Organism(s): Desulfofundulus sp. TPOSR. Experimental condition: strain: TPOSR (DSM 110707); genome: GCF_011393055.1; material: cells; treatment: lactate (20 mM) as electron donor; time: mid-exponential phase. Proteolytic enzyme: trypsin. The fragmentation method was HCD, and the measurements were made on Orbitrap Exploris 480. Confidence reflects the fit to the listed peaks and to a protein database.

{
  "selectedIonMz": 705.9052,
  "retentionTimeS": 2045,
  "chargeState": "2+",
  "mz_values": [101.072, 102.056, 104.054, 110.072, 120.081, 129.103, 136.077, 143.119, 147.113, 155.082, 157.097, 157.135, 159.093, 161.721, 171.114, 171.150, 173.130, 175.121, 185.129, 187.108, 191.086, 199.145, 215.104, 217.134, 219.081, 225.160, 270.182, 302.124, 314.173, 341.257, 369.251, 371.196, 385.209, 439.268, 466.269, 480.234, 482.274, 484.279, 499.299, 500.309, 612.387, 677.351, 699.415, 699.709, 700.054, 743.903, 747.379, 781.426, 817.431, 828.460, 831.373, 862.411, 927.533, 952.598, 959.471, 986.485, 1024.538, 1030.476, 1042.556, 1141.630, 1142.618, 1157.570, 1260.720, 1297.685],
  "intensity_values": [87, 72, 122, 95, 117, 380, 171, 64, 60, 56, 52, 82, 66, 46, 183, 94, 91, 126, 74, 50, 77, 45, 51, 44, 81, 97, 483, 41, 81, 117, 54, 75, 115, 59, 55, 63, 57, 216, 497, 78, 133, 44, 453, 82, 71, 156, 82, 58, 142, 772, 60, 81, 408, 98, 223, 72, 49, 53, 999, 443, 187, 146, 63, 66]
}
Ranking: unidentified
Measured neutral mass: 1409.796 Da